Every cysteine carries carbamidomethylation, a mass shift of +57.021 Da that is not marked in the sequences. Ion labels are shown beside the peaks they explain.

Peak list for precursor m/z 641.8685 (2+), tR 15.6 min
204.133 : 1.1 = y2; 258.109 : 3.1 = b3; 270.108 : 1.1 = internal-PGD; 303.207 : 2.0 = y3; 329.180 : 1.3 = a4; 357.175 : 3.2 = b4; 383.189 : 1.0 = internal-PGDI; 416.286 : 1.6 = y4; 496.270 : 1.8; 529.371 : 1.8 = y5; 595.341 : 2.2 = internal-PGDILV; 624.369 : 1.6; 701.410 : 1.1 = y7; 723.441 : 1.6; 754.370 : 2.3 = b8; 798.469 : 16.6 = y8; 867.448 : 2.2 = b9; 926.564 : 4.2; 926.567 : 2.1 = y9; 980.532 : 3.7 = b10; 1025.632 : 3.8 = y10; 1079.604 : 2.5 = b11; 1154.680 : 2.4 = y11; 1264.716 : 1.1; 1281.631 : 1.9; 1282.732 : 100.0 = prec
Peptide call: GAEVKPGDILVGK (prob. 99%)
Theoretical neutral mass: 1281.7293 Da | Share of listed intensity explained: 93% | Bonds covered: 9 of 12 | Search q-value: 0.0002 | Protein: DNA-directed RNA polymerase subunit beta (rpoB, B2UQY2) | Residues: 822-834 | Organism: Akkermansia muciniphila | Measured neutral mass: 1281.722 Da | Specificity: one end was not made by the enzyme

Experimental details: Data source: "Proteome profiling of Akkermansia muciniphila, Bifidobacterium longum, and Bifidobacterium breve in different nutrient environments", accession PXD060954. Origin (species): Akkermansia muciniphila ATCC BAA-835. Sample conditions: strain: ATCC BAA-835; treatment: monoculture; medium: BHI base medium; material: cell pellet; time: 24 h. The digest was prepared with trypsin. Analysis was carried out on timsTOF Pro.